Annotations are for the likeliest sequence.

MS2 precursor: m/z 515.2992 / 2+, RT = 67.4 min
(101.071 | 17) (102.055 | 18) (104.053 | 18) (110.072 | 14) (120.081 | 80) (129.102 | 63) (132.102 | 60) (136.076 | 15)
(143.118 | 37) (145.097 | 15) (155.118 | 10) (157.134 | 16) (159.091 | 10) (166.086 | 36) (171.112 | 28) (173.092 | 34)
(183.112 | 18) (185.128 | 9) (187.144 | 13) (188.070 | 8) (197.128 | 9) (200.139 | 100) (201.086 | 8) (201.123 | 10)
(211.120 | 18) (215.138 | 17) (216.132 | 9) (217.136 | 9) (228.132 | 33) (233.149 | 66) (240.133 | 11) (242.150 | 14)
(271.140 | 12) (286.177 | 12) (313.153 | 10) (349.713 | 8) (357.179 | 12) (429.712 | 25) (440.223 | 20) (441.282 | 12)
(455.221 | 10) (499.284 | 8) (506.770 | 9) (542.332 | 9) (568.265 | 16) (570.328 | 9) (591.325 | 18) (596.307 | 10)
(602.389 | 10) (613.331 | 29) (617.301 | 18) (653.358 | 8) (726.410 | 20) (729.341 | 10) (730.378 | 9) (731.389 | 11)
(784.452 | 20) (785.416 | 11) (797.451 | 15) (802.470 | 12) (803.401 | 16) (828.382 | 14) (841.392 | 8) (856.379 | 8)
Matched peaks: y1 +L at 132.102 | y2 +T at 233.149 | y7 at 802.470 | b2 +NL at 228.132 | b3 +E at 357.179 | b5 +KQ at 613.331 | b6 +I at 726.410 | b7 +A at 797.451 | y2-H2O at 215.138 | y3-H2O at 286.177 | y7-H2O at 784.452 | b5-NH3 at 596.307 | a2 at 200.139 | int(KQIA) at 441.282 | int(LEKQ) at 499.284 | immonium Q at 101.071 | immonium E at 102.055
Top candidate: NLEKQIATL
Match probability: 99%
Competing matches: none close
PTMs: none; Formula: C45H80N12O15; Theoretical neutral mass: 1028.5866 Da; Explained intensity: 37%; Backbone bonds with an ion: 6 of 8; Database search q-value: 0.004

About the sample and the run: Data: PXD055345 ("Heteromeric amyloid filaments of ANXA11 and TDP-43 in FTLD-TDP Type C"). The biological material was derived from Homo sapiens. Sample details: material: prefrontal cortex, sarkosyl-insoluble filament extract; clinical group: FTLD-TDP type C; extract: sarkosyl-insoluble, chymotrypsin digest; fraction: 1. The protease used was chymotrypsin. Instrument = Q Exactive Plus; fragmentation = HCD.